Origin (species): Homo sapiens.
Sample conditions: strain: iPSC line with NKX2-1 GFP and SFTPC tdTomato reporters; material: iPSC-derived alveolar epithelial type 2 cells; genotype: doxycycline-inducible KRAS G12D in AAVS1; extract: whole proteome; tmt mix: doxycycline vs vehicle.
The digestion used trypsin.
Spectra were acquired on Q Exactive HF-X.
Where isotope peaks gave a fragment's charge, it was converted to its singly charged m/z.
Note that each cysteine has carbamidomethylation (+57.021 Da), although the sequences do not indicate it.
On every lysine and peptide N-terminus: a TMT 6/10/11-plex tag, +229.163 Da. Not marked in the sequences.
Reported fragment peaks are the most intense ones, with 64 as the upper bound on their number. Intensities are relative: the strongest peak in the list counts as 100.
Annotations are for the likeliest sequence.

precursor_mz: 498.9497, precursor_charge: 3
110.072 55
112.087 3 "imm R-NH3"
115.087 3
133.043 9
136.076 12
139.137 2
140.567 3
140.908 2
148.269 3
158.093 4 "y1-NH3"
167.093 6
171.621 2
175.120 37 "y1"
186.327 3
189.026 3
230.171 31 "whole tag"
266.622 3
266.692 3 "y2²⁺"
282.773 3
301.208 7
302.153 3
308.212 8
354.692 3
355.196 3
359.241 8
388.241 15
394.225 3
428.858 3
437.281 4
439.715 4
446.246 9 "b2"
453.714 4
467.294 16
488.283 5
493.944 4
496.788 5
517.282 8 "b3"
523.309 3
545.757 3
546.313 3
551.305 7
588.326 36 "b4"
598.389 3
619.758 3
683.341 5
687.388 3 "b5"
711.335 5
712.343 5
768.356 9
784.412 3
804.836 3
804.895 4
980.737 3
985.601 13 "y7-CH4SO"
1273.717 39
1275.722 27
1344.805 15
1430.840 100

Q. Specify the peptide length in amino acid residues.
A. It has 9 residues.

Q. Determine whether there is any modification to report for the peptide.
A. Yes, namely oxidation on M7.

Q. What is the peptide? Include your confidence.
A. TDAAVEM(ox)KR
ID confidence: high, 99%

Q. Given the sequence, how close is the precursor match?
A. Referenced to the computed m/z of 498.9499, the error is -0.3 ppm.